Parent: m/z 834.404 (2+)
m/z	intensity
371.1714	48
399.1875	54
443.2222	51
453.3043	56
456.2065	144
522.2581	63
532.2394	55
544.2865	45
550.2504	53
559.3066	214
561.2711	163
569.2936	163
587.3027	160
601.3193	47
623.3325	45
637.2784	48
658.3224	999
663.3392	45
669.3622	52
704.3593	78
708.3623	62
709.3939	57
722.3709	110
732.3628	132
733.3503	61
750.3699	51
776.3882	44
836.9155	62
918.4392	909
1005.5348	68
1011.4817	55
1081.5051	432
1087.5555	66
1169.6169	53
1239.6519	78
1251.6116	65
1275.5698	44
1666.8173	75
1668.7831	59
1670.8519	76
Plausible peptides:
  SLSEGLYPYPPEMGK	probable, 90%
Modifications: none | Formula: C76H114N16O24S | Calculated mass: 1666.7913 Da | Matched intensity: 70% | Protein match: Tensin-2 (TNS2, Q63HR2) | Taxon: Homo sapiens | Order not fixed by the main ion series: S1-E4, G5-L6, P8-Y9, P11-K15
Fragment matches: 658.3224 y6+, 918.4392 y8+, 1081.5051 y9+, 559.3066 a6+, 569.2936 b6-H2O+, 561.2711 y5+, 587.3027 b6+, 456.2065 b5-H2O+, 732.3628 b7-H2O+, 722.3709 a7+, 1251.6116 y11+, 399.1875 b4-H2O+, 750.3699 b7+

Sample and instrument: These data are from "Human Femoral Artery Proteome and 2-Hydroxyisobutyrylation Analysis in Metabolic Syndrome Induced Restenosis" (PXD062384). Taxon: Homo sapiens. The protease here was trypsin. Note that the instrument was timsTOF Pro. These are deconvoluted peaks, so an ion of higher charge, the precursor included, can appear at its 1+ m/z.